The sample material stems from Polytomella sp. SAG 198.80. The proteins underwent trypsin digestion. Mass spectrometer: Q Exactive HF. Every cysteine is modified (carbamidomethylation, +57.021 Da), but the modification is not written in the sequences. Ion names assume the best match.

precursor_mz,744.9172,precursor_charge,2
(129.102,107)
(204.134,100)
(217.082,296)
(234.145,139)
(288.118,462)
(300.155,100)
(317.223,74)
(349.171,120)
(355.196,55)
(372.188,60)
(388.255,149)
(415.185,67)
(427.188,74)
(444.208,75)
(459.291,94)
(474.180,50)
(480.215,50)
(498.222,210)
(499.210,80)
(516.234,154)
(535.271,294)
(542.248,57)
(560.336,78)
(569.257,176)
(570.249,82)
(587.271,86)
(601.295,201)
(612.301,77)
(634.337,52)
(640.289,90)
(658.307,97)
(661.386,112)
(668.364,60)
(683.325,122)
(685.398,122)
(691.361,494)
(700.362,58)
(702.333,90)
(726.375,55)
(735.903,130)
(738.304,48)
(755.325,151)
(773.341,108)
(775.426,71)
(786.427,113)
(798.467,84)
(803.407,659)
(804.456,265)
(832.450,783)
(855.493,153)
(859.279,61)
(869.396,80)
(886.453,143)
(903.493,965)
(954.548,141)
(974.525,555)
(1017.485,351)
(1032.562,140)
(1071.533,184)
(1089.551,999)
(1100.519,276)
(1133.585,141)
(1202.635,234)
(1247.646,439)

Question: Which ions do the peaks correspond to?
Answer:
129.102 → y1-H2O
234.145 → y2
349.171 → y3
444.208 → internal-NTEV
535.271 → y5
634.337 → y6
668.364 → b6-NH3
685.398 → b6
691.361 → y7
735.903 → prec-H2O 2+
786.427 → y8-H2O
798.467 → b7
804.456 → y8
855.493 → b8
954.548 → b9
1032.562 → y10
1133.585 → y11
1247.646 → y12

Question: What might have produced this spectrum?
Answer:
  KLNTEVIGVSVDSK	0.99

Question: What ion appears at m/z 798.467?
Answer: Assignment for m/z 798.467: b7, i.e. the first 7 residues (KLNTEVI), charge 1+.